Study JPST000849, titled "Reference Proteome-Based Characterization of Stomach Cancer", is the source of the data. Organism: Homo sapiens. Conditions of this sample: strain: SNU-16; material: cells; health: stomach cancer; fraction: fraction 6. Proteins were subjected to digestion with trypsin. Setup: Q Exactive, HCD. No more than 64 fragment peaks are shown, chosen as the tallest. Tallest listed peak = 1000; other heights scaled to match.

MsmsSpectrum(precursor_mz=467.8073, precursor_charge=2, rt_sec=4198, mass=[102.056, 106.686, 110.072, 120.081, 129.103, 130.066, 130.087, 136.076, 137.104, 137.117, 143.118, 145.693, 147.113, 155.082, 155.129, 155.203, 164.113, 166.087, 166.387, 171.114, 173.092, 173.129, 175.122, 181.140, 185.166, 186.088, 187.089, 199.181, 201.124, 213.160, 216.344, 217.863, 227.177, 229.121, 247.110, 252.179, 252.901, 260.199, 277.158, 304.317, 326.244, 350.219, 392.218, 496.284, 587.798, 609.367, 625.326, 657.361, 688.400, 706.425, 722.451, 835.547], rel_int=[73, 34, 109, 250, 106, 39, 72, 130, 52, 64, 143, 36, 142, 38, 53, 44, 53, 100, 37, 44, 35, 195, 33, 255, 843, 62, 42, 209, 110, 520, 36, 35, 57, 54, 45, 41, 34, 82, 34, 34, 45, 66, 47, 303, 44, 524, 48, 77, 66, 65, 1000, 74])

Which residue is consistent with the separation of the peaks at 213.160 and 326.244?
A gap of 113.084 fits leucine or isoleucine (L/I), residue mass 113.084.

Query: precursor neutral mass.
The m/z less the proton mass (1.00728), all multiplied by 2, is 933.600 Da.

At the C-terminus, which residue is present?
Arginine [R].

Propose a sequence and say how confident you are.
{"VIILSLDR[Label:13C(6)]": "very strong"}

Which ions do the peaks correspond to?
y(1)	181.140
y(4)	496.284
y(5)	609.367
y(6)	722.451
b(2)	213.160
b(3)	326.244
y(1)-NH3	164.113
a(2)	185.166
internal-LS-CO	173.129
internal-II-CO	199.181
internal-LS	201.124
internal-II	227.177
internal-LD	229.121

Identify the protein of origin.
Eukaryotic translation initiation factor 4 gamma 2 (EIF4G2, P78344), residues 585 to 592.

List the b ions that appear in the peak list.
b2 and b3.